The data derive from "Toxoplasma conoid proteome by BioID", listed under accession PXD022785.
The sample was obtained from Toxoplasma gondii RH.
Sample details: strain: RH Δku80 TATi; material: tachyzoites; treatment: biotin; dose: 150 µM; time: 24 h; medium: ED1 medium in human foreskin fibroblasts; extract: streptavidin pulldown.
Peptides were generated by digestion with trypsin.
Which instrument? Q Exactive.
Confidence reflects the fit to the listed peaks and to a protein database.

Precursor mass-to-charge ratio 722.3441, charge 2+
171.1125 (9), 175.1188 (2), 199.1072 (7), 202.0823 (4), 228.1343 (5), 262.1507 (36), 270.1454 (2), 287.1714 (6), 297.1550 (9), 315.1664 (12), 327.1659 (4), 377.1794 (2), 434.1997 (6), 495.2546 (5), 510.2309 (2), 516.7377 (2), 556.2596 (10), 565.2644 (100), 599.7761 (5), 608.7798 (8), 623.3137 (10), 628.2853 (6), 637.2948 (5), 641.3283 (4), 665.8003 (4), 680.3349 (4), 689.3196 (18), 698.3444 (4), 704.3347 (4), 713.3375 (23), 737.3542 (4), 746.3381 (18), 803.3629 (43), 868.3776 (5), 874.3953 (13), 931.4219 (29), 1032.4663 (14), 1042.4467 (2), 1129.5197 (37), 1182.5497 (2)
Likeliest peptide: LGGSPTGAGGPGTGDSR
Assignment confidence: 99%
Also possible: none close
Modifications: none; Chemical formula: C57H94N20O24; Monoisotopic mass: 1442.6750 Da; Precursor error: -0.9 ppm; Matched intensity: 97%; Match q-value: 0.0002; Residues whose order the peaks leave open: P11-T13
Ions assigned: b2 at 171.1125, y1 at 175.1188, internal PT at 199.1072, internal GGS at 202.0823, b3 at 228.1343, y2 at 262.1507, a4 at 287.1714, b4-H2O at 297.1550, b4 at 315.1664, internal PTGA at 327.1659, y3 at 377.1794, y4 at 434.1997, b6-H2O at 495.2546, y12²⁺ at 516.7377, y13-H2O²⁺ at 556.2596, y13²⁺ at 565.2644, y14-H2O²⁺ at 599.7761, y14²⁺ at 608.7798, b8-H2O at 623.3137, y15-H2O²⁺ at 628.2853, y15²⁺ at 637.2948, b8 at 641.3283, y16²⁺ at 665.8003, b9-H2O at 680.3349, y7 at 689.3196, b9 at 698.3444, p-H2O²⁺ at 713.3375, b10-H2O at 737.3542, y8 at 746.3381, y9 at 803.3629, y10 at 874.3953, y11 at 931.4219, y12 at 1032.4663, y13 at 1129.5197, b15 at 1182.5497